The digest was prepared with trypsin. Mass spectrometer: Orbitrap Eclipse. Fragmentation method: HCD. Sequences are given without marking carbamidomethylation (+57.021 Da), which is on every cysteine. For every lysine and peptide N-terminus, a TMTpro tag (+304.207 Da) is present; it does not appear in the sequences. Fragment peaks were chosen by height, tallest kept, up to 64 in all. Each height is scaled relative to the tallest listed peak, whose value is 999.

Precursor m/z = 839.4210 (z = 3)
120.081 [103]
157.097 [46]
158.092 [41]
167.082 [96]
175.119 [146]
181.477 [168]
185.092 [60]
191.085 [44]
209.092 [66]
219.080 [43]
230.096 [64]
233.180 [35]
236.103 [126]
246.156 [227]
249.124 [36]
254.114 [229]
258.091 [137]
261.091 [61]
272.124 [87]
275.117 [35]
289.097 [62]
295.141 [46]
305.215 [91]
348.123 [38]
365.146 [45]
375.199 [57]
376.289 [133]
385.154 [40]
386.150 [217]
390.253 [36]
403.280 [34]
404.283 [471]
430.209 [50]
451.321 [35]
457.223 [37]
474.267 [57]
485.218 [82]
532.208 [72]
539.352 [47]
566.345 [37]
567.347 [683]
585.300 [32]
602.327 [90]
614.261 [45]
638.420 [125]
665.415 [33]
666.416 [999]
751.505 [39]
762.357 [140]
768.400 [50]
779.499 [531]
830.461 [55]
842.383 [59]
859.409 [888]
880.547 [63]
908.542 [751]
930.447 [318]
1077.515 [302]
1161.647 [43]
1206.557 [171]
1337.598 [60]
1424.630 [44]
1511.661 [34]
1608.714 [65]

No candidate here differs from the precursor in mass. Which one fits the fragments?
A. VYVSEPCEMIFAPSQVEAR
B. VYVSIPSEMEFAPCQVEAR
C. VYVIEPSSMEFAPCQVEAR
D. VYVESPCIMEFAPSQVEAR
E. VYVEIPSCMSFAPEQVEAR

C (VYVIEPSSMEFAPCQVEAR). b and y ions matched: 8 for A, 15 for B, 20 for C, 8 for D and 12 for E.

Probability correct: 99%
Fragment annotation: y1 at 175.119, y2 at 246.156, y3 at 375.199, y4 at 474.267, y5 at 602.327, y6 at 762.357, y7 at 859.409, y7 2+ at 430.209, y8 at 930.447, y9 at 1077.515, y10 at 1206.557, y11 at 1337.598, y12 at 1424.630, y13 at 1511.661, y14 at 1608.714, b1 at 404.283, b2 at 567.347, b3 at 666.416, b4 at 779.499, b5 at 908.542, y1-NH3 at 158.092, y5-NH3 at 585.300, y7-NH3 at 842.383, b8-H2O at 1161.647, a1 at 376.289, a2 at 539.352, a3 at 638.420, a4 at 751.505, a5 at 880.547, internal-PS-CO at 157.097, internal-PS-H2O at 167.082, internal-PS at 185.092, internal-SM-CO at 191.085, internal-SM at 219.080, internal-PC-CO at 230.096, internal-PSS-H2O at 254.114, internal-PC at 258.091, internal-ME at 261.091, internal-PSS at 272.124, internal-CQ at 289.097, internal-SME at 348.123, internal-PCQ at 386.150, internal-PCQV at 485.218, internal-PSSME at 532.208, internal-PCQVE at 614.261, imm. F at 120.081, tag ion at 305.215